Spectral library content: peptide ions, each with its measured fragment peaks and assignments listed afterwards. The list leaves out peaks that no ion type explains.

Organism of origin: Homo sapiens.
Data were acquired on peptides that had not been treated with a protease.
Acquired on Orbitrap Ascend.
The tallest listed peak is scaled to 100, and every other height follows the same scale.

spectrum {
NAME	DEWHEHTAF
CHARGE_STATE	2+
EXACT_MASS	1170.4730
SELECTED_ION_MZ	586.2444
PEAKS
110.071 / 10 (Imm-H)
120.081 / 21 (Imm-F)
145.097 / 10 (internal TA-CO)
159.092 / 43 (Imm-W)
166.086 / 19 (y1)
173.092 / 6 (internal TA)
217.082 / 17 (a2)
237.124 / 15 (y2)
239.114 / 4 (internal HT)
245.077 / 11 (b2)
249.098 / 3 (internal HE-H2O)
267.109 / 10 (internal HE)
453.188 / 5 (internal EWH)
457.220 / 4 (y4-H2O)
464.209 / 12 (y7²⁺)
475.232 / 6 (y4)
604.273 / 5 (y5)
697.257 / 22 (b5)
723.321 / 7 (y6-H2O)
741.333 / 25 (y6)
806.324 / 44 (a6)
834.319 / 68 (b6)
907.370 / 20 (a7)
909.397 / 16 (y7-H2O)
917.358 / 93 (b7-H2O)
927.410 / 18 (y7)
935.362 / 90 (b7)
978.411 / 14 (a8)
988.387 / 61 (b8-H2O)
1006.401 / 50 (b8)
1038.443 / 7 (y8-H2O)
1171.483 / 100 (prec)
}
Probability: 0.99

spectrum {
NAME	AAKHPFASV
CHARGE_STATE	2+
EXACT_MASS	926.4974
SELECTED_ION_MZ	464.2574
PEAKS
110.071 / 26 (Imm-H)
115.087 / 16 (a2)
120.081 / 12 (Imm-F)
187.108 / 14 (y2-H2O)
205.119 / 62 (y2)
316.166 / 14 (internal PFA)
390.225 / 50 (b4-H2O)
403.198 / 13 (internal PFAS)
408.235 / 19 (b4)
428.737 / 17 (y8²⁺)
455.253 / 15 (prec-H2O²⁺)
520.277 / 30 (y5)
624.361 / 24 (a6)
652.357 / 24 (b6)
695.397 / 11 (a7)
723.394 / 64 (b7)
785.431 / 18 (y7)
792.412 / 12 (b8-H2O)
810.425 / 69 (b8)
927.509 / 100 (prec)
}
Probability: 0.99

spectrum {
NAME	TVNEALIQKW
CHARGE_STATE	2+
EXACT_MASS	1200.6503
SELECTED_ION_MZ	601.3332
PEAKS
159.092 / 4 (Imm-W)
173.129 / 100 (a2)
183.113 / 4 (b2-H2O)
201.088 / 4 (internal EA)
201.124 / 19 (b2)
205.097 / 7 (y1)
216.098 / 4 (internal NE-CO)
226.082 / 5 (internal NE-H2O)
242.149 / 8 (internal IQ)
244.093 / 15 (internal NE)
257.161 / 7 (internal QK)
297.119 / 3 (internal NEA-H2O)
314.172 / 3 (internal EAL)
315.131 / 15 (internal NEA)
333.192 / 20 (y2)
355.234 / 2 (internal LIQ)
370.245 / 3 (internal IQK)
426.271 / 2 (internal ALIQ)
427.181 / 2 (b4-NH3)
428.214 / 14 (internal NEAL)
443.240 / 6 (y3-H2O)
444.224 / 9 (y3-NH3)
461.253 / 14 (y3)
497.235 / 6 (b5-H2O)
515.244 / 3 (b5)
574.335 / 18 (y4)
610.320 / 7 (b6-H2O)
628.332 / 7 (b6)
687.420 / 18 (y5)
723.404 / 4 (b7-H2O)
758.457 / 21 (y6)
869.477 / 4 (b8)
887.500 / 11 (y7)
984.516 / 10 (y8-NH3)
1001.543 / 99 (y8)
}
Probability: 0.99

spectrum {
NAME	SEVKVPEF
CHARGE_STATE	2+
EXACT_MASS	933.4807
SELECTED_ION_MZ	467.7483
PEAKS
120.081 / 100 (Imm-F)
166.086 / 56 (y1)
189.087 / 76 (a2)
197.128 / 6 (internal VP)
199.109 / 14 (internal PE-CO)
217.082 / 48 (b2)
227.103 / 25 (internal PE)
228.171 / 20 (internal VK)
277.119 / 16 (y2-H2O)
316.150 / 8 (b3)
327.238 / 11 (internal VKV)
374.171 / 12 (y3-H2O)
392.182 / 91 (y3)
444.246 / 7 (b4)
454.266 / 10 (internal KVPE)
491.252 / 6 (y4)
525.302 / 16 (b5-H2O)
543.314 / 60 (b5)
619.346 / 9 (y5)
718.415 / 49 (y6)
769.411 / 34 (b7)
}
Probability: 0.99

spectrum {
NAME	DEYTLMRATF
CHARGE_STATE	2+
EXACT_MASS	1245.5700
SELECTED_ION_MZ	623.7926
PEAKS
120.081 / 26 (Imm-F)
136.076 / 51 (Imm-Y)
166.087 / 19 (y1)
217.082 / 55 (a2)
245.077 / 52 (b2)
267.135 / 11 (y2)
491.179 / 12 (b4-H2O)
494.272 / 11 (y4)
738.398 / 64 (y6)
821.439 / 10 (y7-H2O)
839.444 / 100 (y7)
980.446 / 10 (b8)
1002.506 / 87 (y8)
1081.489 / 17 (b9)
}
Probability: 0.99